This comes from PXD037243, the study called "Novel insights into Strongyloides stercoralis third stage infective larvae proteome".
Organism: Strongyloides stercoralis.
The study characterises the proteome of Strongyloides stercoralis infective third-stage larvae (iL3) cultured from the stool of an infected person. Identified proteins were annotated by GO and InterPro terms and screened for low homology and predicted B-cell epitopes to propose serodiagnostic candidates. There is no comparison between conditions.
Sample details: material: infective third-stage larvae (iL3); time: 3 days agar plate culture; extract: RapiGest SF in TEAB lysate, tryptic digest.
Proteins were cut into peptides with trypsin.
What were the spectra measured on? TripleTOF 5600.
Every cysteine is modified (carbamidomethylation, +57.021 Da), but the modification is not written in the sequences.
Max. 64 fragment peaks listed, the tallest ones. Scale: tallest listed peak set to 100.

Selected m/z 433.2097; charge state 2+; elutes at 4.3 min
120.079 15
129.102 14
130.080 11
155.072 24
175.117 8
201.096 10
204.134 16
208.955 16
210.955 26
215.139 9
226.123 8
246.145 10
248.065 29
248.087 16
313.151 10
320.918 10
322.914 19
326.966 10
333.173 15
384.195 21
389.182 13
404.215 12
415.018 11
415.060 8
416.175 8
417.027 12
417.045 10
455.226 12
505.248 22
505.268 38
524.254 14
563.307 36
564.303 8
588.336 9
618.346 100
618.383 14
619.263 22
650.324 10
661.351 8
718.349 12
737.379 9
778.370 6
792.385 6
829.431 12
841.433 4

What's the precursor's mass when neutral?
That works out to 864.405 Da: (m/z − 1.00728) × 2.

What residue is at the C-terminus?
Lysine (K).

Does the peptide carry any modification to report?
No.

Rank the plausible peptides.
* SCLTAEGK (confidence 99%)

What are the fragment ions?
129.102: y1-H2O, 204.134: y2, 248.065: b2, 333.173: y3, 404.215: y4, 505.268: y5, 618.346: y6, 778.370: y7

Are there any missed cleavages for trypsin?
Count: 0.

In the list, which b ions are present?
b2.

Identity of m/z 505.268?
m/z 505.268 represents y5, namely the last 5 residues (TAEGK), charge 1+.